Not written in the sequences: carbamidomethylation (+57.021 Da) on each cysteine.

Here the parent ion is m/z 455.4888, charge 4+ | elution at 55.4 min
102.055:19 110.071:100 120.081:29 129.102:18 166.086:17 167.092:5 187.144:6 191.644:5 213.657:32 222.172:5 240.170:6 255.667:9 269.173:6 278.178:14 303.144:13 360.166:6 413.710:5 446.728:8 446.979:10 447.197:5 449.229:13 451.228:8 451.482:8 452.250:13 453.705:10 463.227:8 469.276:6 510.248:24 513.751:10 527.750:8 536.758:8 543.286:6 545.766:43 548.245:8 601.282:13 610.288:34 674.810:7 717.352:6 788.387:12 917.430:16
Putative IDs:
1. KKTLEEAIRSDTSGHF [99%]
Modified residues: none
Elemental formula: C78H127N23O27
Calculated monoisotopic mass: 1817.9272 Da
Error: -0.6 ppm
Cleavages seen: 11 of 15
Taxon: Homo sapiens
Measured neutral mass: 1817.926 Da
Stretches of unproven order: T3-L4, R9-D11
What each peak is:
ion	m/z
Imm-E	102.055
Imm-H	110.071
Imm-F	120.081
b2^2	129.102
y1	166.086
b2-NH3	240.170
y2	303.144
y3	360.166
y4	447.197
prec-NH3^4	451.228
prec-NH3^4+i	451.482
y8^2	453.705
y9^2	510.248
y10-H2O^2	536.758
y10^2	545.766
y5	548.245
y11-H2O^2	601.282
y11^2	610.288
y12^2	674.810

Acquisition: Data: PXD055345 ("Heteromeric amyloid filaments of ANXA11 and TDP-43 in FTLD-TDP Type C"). organism=Homo sapiens. The sample: material: prefrontal cortex, sarkosyl-insoluble filament extract; clinical group: FTLD-TDP type C; extract: sarkosyl-insoluble, chymotrypsin digest; fraction: 3. Digestion: chymotrypsin. Which instrument and fragmentation? Q Exactive Plus and HCD.